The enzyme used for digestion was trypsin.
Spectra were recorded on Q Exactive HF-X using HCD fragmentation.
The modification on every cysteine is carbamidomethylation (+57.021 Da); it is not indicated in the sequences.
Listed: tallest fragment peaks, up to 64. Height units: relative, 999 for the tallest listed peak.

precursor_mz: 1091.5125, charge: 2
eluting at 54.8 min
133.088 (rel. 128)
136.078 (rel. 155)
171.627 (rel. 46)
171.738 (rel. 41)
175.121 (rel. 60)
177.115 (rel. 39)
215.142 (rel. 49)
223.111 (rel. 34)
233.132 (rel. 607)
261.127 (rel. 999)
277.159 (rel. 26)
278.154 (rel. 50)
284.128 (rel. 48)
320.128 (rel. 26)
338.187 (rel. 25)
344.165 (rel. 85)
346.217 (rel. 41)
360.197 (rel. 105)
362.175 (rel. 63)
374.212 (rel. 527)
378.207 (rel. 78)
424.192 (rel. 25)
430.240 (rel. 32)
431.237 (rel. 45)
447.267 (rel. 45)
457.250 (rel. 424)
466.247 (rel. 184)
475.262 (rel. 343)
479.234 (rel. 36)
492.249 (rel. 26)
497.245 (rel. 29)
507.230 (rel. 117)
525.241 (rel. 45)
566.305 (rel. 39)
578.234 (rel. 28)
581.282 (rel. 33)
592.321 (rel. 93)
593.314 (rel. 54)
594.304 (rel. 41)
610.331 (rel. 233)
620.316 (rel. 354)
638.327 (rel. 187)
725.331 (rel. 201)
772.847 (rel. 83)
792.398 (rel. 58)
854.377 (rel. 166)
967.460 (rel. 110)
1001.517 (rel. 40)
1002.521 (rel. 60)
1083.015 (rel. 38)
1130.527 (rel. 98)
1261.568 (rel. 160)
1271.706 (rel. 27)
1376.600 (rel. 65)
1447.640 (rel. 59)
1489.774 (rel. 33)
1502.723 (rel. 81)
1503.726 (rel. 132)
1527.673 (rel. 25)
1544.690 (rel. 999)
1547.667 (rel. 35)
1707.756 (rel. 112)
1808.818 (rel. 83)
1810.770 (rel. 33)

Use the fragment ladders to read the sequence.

For precursor m/z 1091.5125 and charge 2+: neutral mass 2181.010 Da.

From a start of water plus a proton (19.018), the y ions read from the C-terminal end:
y1 175.121: +156.103 = R
y2 338.187: +163.066 = Y
y3 466.247: +128.060 = Q
y4 581.282: +115.035 = D
y6 725.331: +144.049 = maybe G + S; order not shown
y7 854.377: +129.046 = E
y8 967.460: +113.083 = L/I
y9 1130.527: +163.067 = Y
y10 1261.568: +131.041 = M
y11 1376.600: +115.032 = D
y12 1447.640: +71.040 = A
y13 1544.690: +97.050 = P
y14 1707.756: +163.066 = Y
y15 1808.818: +101.062 = T
From the last y ion up to MH+: 373.20 = an unresolved gap

b ladder from the N-terminus, baseline proton = 1.007:
b2 261.127: +260.120 = maybe L/I + M(+15.99), or P + Y; order not shown
b3 374.212: +113.085 = L/I
b4 475.262: +101.050 = T
b5 638.327: +163.065 = Y

The steps fix <260.120>LTYPADMYLE<144.049>DQYR, where a mass stands for residues that they leave open. Any L could be I.

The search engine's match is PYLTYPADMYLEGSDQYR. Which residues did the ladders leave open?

260.120 = PY (calculated 260.116)
144.049 = GS (calculated 144.053)
Whole peptide: calculated 2180.972 Da, measured 2181.010.

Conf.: 99%
Fragment assignments:
136.078: Y immonium
175.121: y1
215.142: int(LT)
233.132: a2
261.127: b2
277.159: int(YL)
284.128: int(PAD)
338.187: y2
344.165: int(TYP-H2O)
346.217: a3
360.197: int(YLT-H2O)
362.175: int(TYP)
374.212: b3
378.207: int(YLT)
447.267: a4
457.250: b4-H2O
466.247: y3
475.262: b4
578.234: int(PADMY)
581.282: y4
610.331: a5
620.316: b5-H2O
638.327: b5
725.331: y6
772.847: y13 2+
854.377: y7
967.460: y8
1130.527: y9
1261.568: y10
1376.600: y11
1447.640: y12
1527.673: y13-NH3
1544.690: y13
1707.756: y14
1808.818: y15